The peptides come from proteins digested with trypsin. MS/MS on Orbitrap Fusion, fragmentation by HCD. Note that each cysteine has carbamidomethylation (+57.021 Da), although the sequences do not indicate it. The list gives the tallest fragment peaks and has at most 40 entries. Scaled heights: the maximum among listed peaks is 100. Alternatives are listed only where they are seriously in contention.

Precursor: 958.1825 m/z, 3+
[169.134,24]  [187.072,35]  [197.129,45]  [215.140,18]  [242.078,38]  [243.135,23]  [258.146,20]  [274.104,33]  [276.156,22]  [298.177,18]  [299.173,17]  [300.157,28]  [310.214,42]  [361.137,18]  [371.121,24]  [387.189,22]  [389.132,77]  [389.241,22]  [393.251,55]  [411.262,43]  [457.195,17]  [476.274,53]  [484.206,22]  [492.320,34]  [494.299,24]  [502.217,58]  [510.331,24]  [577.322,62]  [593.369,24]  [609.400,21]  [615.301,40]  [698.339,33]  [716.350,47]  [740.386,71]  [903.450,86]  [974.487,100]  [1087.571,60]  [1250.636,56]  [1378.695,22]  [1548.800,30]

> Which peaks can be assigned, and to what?
y2 276.156 | y3 389.241 | y4 476.274 | y5 577.322 | y6 740.386 | y7 903.450 | y8 974.487 | y9 1087.571 | y10 1250.636 | y11 1378.695 | y13 1548.800 | b4 389.132 | b5 502.217 | b6 615.301 | b7 716.350 | y2-H2O 258.146 | b3-H2O 242.078 | b4-H2O 371.121 | b5-H2O 484.206 | b7-H2O 698.339 | a4 361.137 | internal-PV-CO 169.134 | internal-GE 187.072 | internal-PV 197.129 | internal-LT 215.140 | internal-EL 243.135 | internal-SGE 274.104 | internal-TPV 298.177 | internal-GLQ 299.173 | internal-GEL 300.157 | internal-PVL 310.214 | internal-SGEL 387.189 | internal-LTPV 411.262 | internal-PVLTV 510.331 | internal-PVLTVV 609.400

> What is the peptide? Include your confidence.
DSGELLTPVLTVVGLQYLAYYTSLEK
Confidence: 0.99

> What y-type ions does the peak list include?
y2, y3, y4, y5, y6, y7, y8, y9, y10, y11 and y13.

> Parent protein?
Glutamine--fructose-6-phosphate aminotransferase [isomerizing] (glmS, Q8RG65), residues 565 to 590.

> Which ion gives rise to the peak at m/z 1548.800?
m/z 1548.800 is assigned as y13, that is, the last 13 residues (GLQYLAYYTSLEK), charge 1+.

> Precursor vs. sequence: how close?
Error in ppm: +3.5 (calculated m/z 958.1792).